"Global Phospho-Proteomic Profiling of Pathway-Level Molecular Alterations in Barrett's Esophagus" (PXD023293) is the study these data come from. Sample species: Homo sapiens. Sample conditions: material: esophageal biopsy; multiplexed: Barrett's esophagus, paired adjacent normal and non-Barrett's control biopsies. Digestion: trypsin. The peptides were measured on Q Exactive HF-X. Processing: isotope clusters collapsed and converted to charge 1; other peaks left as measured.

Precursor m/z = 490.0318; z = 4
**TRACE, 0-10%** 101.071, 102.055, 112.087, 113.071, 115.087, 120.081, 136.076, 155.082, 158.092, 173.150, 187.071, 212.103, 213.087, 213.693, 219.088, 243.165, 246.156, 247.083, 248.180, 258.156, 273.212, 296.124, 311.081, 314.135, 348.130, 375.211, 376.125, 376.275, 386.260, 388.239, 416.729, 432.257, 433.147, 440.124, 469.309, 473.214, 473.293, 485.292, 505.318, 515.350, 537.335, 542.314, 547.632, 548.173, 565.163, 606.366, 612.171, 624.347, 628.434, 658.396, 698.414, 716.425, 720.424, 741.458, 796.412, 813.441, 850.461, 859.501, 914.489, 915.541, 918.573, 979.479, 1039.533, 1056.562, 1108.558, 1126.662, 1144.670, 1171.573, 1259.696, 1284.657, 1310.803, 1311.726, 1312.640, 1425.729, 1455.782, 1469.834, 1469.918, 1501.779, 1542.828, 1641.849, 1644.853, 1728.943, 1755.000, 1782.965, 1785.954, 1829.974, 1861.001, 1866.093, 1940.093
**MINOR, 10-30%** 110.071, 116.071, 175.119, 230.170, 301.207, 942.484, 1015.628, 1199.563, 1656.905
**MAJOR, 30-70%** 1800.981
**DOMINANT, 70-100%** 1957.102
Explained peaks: {"y1 +R": 175.119, "y5": 918.573, "y6 +P": 1015.628, "y7 +E": 1144.670, "y8 +D": 1259.696, "y12": 1656.905, "b1 +(tmt)-A": 301.207, "b3 +PS": 485.292, "b4 +G": 542.314, "b5 +R": 698.414, "b6 +D": 813.441, "b7 +E": 942.484, "b8 +P": 1039.533, "b9 +C(cam)": 1199.563, "b10 +L": 1312.640, "b11 +L": 1425.729, "y1-NH3": 158.092, "y2-NH3": 515.350, "y3-NH3": 628.434, "y7-H2O": 1126.662, "y10-NH3": 1455.782, "y11-NH3": 1542.828, "b6-NH3": 796.412, "a1": 273.212, "a7": 914.489, "a9": 1171.573, "a10": 1284.657, "parent": 1957.102, "imm(E)": 102.055, "imm(R-NH3)": 112.087, "whole tag": 230.170}
Rank 1: (tmt)-APSGRDEPC(cam)LLK(tmt)R
Confidence in the match: high, 99%
Modified residues: a TMT 6/10/11-plex tag on the N-terminus, carbamidomethylation on C9 and a TMT 6/10/11-plex tag on K12
Protein match: Filamin-B (FLNB, O75369)
Measured neutral mass: 1956.098 Da
Order not fixed by the main ion series: P2-S3